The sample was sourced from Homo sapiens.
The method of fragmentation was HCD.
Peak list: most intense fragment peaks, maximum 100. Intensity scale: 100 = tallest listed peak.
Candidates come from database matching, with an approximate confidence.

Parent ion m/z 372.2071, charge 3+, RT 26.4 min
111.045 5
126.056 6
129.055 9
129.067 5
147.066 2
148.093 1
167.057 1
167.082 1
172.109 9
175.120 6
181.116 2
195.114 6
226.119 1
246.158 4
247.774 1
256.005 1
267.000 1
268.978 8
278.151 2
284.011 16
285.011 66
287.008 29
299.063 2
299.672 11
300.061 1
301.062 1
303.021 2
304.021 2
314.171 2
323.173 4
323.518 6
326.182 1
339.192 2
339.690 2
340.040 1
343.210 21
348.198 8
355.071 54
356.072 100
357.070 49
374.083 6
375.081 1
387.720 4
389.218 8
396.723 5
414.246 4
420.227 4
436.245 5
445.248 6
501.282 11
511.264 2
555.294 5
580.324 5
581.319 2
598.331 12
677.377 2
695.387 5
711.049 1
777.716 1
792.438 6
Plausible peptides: {"GAPPPPPSAPAR": "99%"}
Calculated monoisotopic mass: 1113.5931 Da
Precursor mass error: +5.7 ppm
Matched intensity: 27%
Protein: BLOC-1-related complex subunit 6 (BORCS6, Q96GS4)
Position in protein: 229-240
Measured neutral mass: 1113.599 Da
Marked peaks:
343.210 y3
598.331 y6
501.282 y5
299.672 y6^2
172.109 y3^2
389.218 internal PPPP
348.198 y7^2
175.120 y1
792.438 y8
445.248 y9^2
695.387 y7
436.245 y9-18^2
396.723 y8^2
129.067 b2
580.324 y6-18
414.246 y4
323.173 b4
420.227 b5
246.158 y2
387.720 y8-18^2
339.192 y7-18^2
677.377 y7-18
326.182 y3-17
226.119 b3